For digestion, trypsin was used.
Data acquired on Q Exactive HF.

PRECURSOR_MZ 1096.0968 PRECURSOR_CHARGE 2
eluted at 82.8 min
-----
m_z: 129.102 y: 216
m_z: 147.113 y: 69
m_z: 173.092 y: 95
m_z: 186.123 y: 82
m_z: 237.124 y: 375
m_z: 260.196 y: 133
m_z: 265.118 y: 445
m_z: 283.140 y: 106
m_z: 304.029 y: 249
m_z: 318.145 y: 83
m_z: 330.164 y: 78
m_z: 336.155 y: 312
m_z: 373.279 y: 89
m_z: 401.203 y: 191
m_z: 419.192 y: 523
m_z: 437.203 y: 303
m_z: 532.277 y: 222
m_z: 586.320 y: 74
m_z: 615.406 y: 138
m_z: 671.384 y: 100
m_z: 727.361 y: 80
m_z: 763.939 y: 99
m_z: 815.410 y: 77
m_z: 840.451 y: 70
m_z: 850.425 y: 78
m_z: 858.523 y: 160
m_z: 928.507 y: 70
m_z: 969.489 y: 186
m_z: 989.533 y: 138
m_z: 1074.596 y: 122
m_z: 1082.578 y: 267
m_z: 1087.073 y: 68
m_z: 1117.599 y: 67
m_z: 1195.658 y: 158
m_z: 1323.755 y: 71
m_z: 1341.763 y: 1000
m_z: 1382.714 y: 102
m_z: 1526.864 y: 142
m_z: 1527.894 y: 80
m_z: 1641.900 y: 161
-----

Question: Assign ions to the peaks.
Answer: [(147.113, "y(1)"), (260.196, "y(2)"), (373.279, "y(3)"), (615.406, "y(5)"), (858.523, "y(7)"), (1074.596, "y(9)"), (1341.763, "y(12)"), (671.384, "y(12)^2"), (1526.864, "y(14)"), (763.939, "y(14)^2"), (1641.900, "y(15)"), (928.507, "y(17)^2"), (265.118, "b(2)"), (336.155, "b(3)"), (437.203, "b(4)"), (850.425, "b(8)"), (1117.599, "b(11)"), (129.102, "y(1)-H2O"), (1323.755, "y(12)-H2O"), (318.145, "b(3)-H2O"), (419.192, "b(4)-H2O"), (532.277, "b(5)-H2O"), (237.124, "a(2)"), (1087.073, "precursor-H2O^2"), (173.092, "internal AT"), (186.123, "internal GK"), (330.164, "internal TID"), (401.203, "internal ATID")]

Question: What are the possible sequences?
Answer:
* TYATIDGKPAVTDKDLEILK (prob. 99%)

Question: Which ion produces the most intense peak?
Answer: The annotation at m/z 1341.763 is y(12), which stands for the last 12 residues (PAVTDKDLEILK), charge 1+.

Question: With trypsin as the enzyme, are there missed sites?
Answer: Cleavage did not occur after K14; the total is 1.

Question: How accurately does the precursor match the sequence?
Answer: The theoretical m/z is 1096.0965, which gives an error of +0.3 ppm.

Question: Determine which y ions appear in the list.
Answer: y1, y2, y3, y5, y7, y9, y12, y14, y15 and y17.